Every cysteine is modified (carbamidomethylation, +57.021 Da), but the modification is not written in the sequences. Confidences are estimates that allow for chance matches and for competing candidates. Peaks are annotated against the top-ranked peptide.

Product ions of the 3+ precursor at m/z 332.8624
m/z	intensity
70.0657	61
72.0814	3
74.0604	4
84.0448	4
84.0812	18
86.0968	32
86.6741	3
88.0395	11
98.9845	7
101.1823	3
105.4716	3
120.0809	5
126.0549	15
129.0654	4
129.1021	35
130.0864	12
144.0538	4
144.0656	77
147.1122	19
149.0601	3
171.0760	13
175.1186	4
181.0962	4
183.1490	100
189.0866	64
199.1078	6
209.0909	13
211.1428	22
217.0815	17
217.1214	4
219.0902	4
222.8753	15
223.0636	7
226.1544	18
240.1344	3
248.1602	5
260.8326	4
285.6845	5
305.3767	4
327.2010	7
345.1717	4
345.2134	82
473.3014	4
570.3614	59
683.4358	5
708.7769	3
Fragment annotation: 147.1122 [y1 +K]; 74.0604 [y1^2]; 248.1602 [y2 +T]; 345.2134 [y3 +P]; 473.3014 [y4 +K]; 570.3614 [y5 +P]; 285.6845 [y5^2]; 683.4358 [y6 +L]; 217.0815 [b2 +DT]; 129.1021 [y1-H2O]; 130.0864 [y1-NH3]; 327.2010 [y3-H2O]; 88.0395 [a1]; 189.0866 [a2]; 181.0962 [internal TP-H2O]; 183.1490 [internal PL-CO]; 199.1078 [internal TP]; 211.1428 [internal PL]; 226.1544 [internal PK]; 70.0657 [imm(P)]; 84.0812 [imm(K-NH3)]; 86.0968 [imm(L/I)]
Peptide candidates:
- DTPLPKPTK (secure, 99%)
Chemical formula: C45H77N11O14; Share of listed intensity explained: 74%; Observed mass: 995.565 Da; Order not fixed by the main ion series: D1-T2

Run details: Species of origin: Verticillium dahliae JR2. Sample conditions: strain: JR2; material: mycelium; medium: simulated xylem medium; time: 2 days; extract: GFP pull-down eluate. Protein cleavage by trypsin. The instrument used was Q Exactive HF. These are deconvoluted peaks, so an ion of higher charge, the precursor included, can appear at its 1+ m/z.